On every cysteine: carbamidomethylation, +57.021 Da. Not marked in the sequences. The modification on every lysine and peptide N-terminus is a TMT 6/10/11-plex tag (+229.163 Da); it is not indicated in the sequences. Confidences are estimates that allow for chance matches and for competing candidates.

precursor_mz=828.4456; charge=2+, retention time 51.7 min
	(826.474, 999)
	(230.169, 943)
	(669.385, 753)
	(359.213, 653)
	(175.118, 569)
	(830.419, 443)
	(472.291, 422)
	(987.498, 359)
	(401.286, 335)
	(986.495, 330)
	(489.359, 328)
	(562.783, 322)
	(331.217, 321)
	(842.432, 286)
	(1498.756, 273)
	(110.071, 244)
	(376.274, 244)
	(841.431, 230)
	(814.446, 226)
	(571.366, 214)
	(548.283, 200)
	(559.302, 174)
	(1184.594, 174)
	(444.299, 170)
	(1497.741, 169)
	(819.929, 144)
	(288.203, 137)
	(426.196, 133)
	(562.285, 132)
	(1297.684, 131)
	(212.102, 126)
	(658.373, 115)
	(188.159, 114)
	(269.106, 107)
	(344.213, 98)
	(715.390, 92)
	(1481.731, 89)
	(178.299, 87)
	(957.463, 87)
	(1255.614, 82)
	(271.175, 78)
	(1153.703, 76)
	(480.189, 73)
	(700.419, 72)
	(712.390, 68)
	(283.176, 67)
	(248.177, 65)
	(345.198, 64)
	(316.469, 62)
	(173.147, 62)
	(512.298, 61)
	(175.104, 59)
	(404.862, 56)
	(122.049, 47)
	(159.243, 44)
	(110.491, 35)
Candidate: NQSVGDPNVDLIR
Conf.: 0.95
Calculated monoisotopic mass: 1654.8841 Da
Share of listed intensity explained: 37%
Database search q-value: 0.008
From protein: Lysosome membrane protein 2 (Scarb2, O35114)
Fragment ions:
175.118 → y1
230.169 → tag ion
271.175 → y2-NH3
288.203 → y2
344.213 → b1
401.286 → y3
426.196 → DPNV internal
559.302 → b3
658.373 → b4
712.390 → y6-NH3
715.390 → b5
819.929 → precursor-NH3^2
826.474 → y7
830.419 → b6
1255.614 → b10

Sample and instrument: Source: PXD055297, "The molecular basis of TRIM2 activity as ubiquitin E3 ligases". Organisms in this study: Homo sapiens and Mus musculus. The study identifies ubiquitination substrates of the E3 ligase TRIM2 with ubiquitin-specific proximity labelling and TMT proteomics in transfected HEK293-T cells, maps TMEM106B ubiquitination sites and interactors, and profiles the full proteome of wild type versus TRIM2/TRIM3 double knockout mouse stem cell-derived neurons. The sample: method: TMT isobaric labelling, high pH reversed-phase fractionation, nanoLC-MS/MS DDA; fraction: fraction 7. The digesting enzyme was trypsin. Peptides were fragmented with HCD.